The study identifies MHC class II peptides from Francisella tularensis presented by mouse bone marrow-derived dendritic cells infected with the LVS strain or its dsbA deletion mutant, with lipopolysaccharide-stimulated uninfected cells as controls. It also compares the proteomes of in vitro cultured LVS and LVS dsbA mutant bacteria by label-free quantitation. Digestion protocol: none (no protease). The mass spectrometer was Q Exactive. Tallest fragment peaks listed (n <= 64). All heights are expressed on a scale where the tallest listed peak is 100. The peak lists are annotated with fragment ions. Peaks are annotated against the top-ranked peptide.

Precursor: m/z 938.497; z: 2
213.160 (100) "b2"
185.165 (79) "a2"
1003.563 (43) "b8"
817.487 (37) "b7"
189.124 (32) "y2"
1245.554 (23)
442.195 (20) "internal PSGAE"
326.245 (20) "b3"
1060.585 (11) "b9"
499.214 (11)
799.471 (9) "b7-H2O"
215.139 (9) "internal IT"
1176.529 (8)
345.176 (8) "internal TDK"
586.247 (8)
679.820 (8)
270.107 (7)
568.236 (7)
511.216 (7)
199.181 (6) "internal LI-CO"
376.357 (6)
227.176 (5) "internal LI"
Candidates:
* VLITDKFWGPSGAESVIG, 0.90
Modifications: none | Chemical formula: C87H134N20O26 | Intensity explained: 82% | Backbone bonds with an ion: 6 of 17 | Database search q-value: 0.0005 | Protein match: Glypican-1 (Gpc1, Q9QZF2) | Residues: 297-314 | Species: Mus musculus | Measured neutral mass: 1874.979 Da